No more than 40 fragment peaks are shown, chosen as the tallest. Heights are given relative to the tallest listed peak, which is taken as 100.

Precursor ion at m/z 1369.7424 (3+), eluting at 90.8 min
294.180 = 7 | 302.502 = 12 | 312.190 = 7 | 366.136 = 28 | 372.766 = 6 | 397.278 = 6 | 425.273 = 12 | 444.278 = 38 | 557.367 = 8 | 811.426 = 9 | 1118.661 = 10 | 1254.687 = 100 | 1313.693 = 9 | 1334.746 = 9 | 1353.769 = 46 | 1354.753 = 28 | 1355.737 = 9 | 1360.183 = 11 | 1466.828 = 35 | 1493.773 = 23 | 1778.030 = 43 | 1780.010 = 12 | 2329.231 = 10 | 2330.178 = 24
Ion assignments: 294.180 is int(LPT-H2O), 312.190 is int(LPT), 425.273 is int(LPTI), 444.278 is y(4), 557.367 is y(5), 1254.687 is y(11), 1353.769 is y(12), 1354.753 is y(24) 2+, 1466.828 is y(13), 1778.030 is y(16), 2329.231 is b(23)
Putative IDs:
* SVSDGIAALDLN(deam)AVANKIADFELPTIIVPEQTIEIPSIK picked at isotope +1, probability 30%
* SVSDGIAALDLN(deam)AVAN(deam)KIADFELPTIIVPEQTIEIPSIK, probability 15%
* SVSDGIAALDLNAVAN(deam)KIADFELPTIIVPEQTIEIPSIK picked at isotope +1, probability 5%
A deamidated peptide is hard to tell from a heavier isotope of the unmodified one.
Precursor neutral mass: 4106.205 Da (M+1 peak)

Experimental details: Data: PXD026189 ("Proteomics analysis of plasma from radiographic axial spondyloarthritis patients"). Taxon: Homo sapiens. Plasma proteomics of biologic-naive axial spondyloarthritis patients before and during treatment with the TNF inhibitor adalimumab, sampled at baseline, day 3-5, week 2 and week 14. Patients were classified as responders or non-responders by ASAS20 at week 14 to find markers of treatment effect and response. The enzyme used for digestion was trypsin. Analysis was carried out on Q Exactive HF.